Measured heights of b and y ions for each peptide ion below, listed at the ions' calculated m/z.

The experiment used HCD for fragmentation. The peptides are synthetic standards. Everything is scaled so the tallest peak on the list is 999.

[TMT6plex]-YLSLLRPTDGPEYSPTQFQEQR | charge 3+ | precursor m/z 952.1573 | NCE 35
175.119, 131 y(1) / 303.178, 237 y(2) / 393.234, 184 b(1) / 488.313, 131 b(6)^2
506.318, 79 b(2) / 517.257, 26 y(8)^2 / 560.279, 26 y(4) / 593.350, 105 b(3)
644.877, 999 b(9)^2 / 673.388, 79 b(10)^2 / 706.434, 158 b(4) / 786.435, 184 b(12)^2
819.518, 105 b(5) / 835.406, 26 y(6) / 867.967, 79 b(13)^2 / 911.483, 184 b(14)^2
936.453, 53 y(7) / 975.619, 26 b(6) / 1010.533, 79 b(16)^2 / 1033.506, 184 y(8)
1074.562, 79 b(17)^2 / 1120.538, 131 y(9) / 1175.077, 53 y(20)^2 / 1212.126, 26 b(19)^2
1231.619, 79 y(21)^2 / 1276.647, 53 b(20)^2 / 1283.601, 158 y(10) / 1288.746, 79 b(9)
1340.676, 53 b(21)^2 / 1509.697, 53 y(12) / 1566.718, 421 y(13)

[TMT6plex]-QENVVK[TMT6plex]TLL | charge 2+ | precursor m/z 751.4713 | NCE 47
245.186, 10 y(2) / 358.229, 659 b(1) / 487.271, 519 b(2) / 578.858, 80 b(6)^2
601.314, 999 b(3) / 629.382, 20 b(7)^2 / 700.383, 490 b(4) / 703.492, 120 y(4)
799.451, 220 b(5) / 802.560, 50 y(5)

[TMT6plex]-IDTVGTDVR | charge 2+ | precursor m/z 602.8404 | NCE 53
175.119, 819 y(1) / 274.187, 999 y(2) / 343.254, 110 b(1) / 389.214, 10 y(3)
458.281, 390 b(2) / 559.329, 160 b(3) / 658.397, 20 b(4) / 715.419, 30 b(5)
747.400, 20 y(7)

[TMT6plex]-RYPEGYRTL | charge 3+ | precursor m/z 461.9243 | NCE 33
132.102, 180 y(1) / 193.639, 519 b(1)^2 / 233.150, 180 y(2) / 275.171, 210 b(2)^2
305.171, 20 y(5)^2 / 323.697, 40 b(3)^2 / 386.271, 120 b(1) / 388.219, 390 b(4)^2
416.729, 200 b(5)^2 / 418.219, 500 y(7)^2 / 498.261, 290 b(6)^2 / 499.751, 30 y(8)^2
552.314, 130 y(4) / 609.336, 999 y(5) / 738.378, 260 y(6) / 835.431, 250 y(7)
998.494, 50 y(8)

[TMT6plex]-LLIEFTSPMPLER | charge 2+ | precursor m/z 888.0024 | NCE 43
175.119, 509 y(1) / 304.162, 60 y(2) / 343.254, 999 b(1) / 417.246, 20 y(3)
456.338, 719 b(2) / 514.298, 190 y(4) / 569.422, 310 b(3) / 645.339, 20 y(5)
698.465, 440 b(4) / 742.392, 170 y(6) / 829.424, 100 y(7) / 845.533, 130 b(5)
930.471, 70 y(8) / 946.581, 80 b(6) / 1033.613, 60 b(7) / 1077.540, 160 y(9)
1206.582, 100 y(10) / 1319.666, 110 y(11) / 1432.750, 100 y(12)

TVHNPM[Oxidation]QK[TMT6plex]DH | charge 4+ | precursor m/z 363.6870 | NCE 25
156.077, 340 y(1) / 201.123, 30 b(2) / 226.616, 40 b(4)^2 / 271.104, 60 y(2)
314.684, 90 y(3)^2 / 334.174, 999 y(6)^3 / 338.182, 240 b(3) / 378.714, 190 y(4)^2
417.875, 320 y(8)^3 / 450.898, 190 y(9)^3 / 452.225, 350 b(4) / 500.758, 270 y(6)^2
549.278, 80 b(5) / 557.779, 110 y(7)^2

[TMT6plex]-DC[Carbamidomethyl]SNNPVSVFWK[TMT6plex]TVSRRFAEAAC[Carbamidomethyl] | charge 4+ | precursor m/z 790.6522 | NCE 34
179.048, 200 y(1) / 250.086, 50 y(2) / 345.197, 120 b(1) / 505.228, 140 b(2)
592.260, 90 b(3) / 706.303, 350 b(4) / 715.381, 40 y(16)^3 / 780.754, 559 y(18)^3
812.943, 70 y(12)^2 / 818.769, 70 y(19)^3 / 820.346, 769 b(5) / 905.983, 80 y(13)^2
979.517, 160 y(14)^2 / 1029.051, 140 y(15)^2 / 1072.567, 999 y(16)^2 / 1122.101, 150 y(17)^2
1170.628, 310 y(18)^2

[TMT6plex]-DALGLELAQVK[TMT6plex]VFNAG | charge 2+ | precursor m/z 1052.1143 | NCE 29
345.197, 362 b(1) / 416.234, 224 b(2) / 529.318, 568 b(3) / 586.340, 207 b(4)
699.424, 310 b(5) / 798.990, 947 b(11)^2 / 828.466, 482 b(6) / 848.524, 999 b(12)^2
864.514, 396 y(6) / 922.058, 637 b(13)^2 / 941.551, 379 b(7) / 963.582, 190 y(7)
979.080, 844 b(14)^2 / 1012.588, 258 b(8) / 1014.598, 844 b(15)^2 / 1091.641, 293 y(8)
1140.646, 224 b(9) / 1162.678, 207 y(9) / 1239.715, 224 b(10) / 1275.762, 241 y(10)
1404.805, 276 y(11) / 1574.910, 241 y(13)

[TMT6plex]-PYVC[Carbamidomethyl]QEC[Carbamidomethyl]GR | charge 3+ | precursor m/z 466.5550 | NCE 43
175.119, 529 y(1) / 232.140, 110 y(2) / 392.171, 360 y(3) / 490.286, 999 b(2)
521.214, 200 y(4) / 589.355, 60 b(3) / 649.272, 190 y(5) / 809.303, 370 y(6)
908.371, 90 y(7)

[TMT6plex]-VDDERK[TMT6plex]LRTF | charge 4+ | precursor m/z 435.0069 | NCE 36
166.086, 40 y(1) / 267.134, 20 y(2) / 329.239, 90 b(1) / 350.564, 70 y(6)^3
393.578, 999 y(7)^3 / 423.235, 20 y(3) / 431.921, 90 y(8)^3 / 444.266, 150 b(2)
447.292, 70 y(5)^2 / 470.263, 40 y(9)^3 / 536.319, 30 y(4) / 559.292, 539 b(3)

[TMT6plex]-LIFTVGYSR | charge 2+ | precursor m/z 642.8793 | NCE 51
175.119, 589 y(1) / 262.151, 110 y(2) / 343.254, 999 b(1) / 425.214, 40 y(3)
456.338, 679 b(2) / 482.236, 80 y(4) / 581.304, 70 y(5) / 603.407, 400 b(3)
682.352, 40 y(6) / 704.454, 220 b(4) / 803.523, 20 b(5) / 829.420, 50 y(7)
860.544, 30 b(6) / 942.504, 30 y(8)

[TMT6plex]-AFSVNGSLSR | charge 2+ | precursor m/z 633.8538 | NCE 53
175.119, 949 y(1) / 262.151, 150 y(2) / 301.207, 929 b(1) / 375.235, 60 y(3)
448.276, 639 b(2) / 462.267, 40 y(4) / 519.289, 80 y(5) / 535.308, 999 b(3)
633.331, 50 y(6) / 634.376, 240 b(4) / 732.400, 30 y(7) / 748.419, 170 b(5)
805.441, 100 b(6) / 819.432, 20 y(8)

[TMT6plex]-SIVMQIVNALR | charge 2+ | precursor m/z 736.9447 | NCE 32
175.119, 909 y(1) / 288.203, 120 y(2) / 317.202, 569 b(1) / 359.240, 120 y(3)
430.286, 899 b(2) / 529.355, 719 b(3) / 572.352, 230 y(5) / 660.395, 260 b(4)
685.436, 180 y(6) / 788.454, 889 b(5) / 813.494, 310 y(7) / 901.538, 569 b(6)
944.535, 819 y(8) / 1000.606, 400 b(7) / 1043.603, 999 y(9) / 1114.649, 210 b(8)
1156.687, 460 y(10) / 1185.686, 360 b(9) / 1298.770, 260 b(10)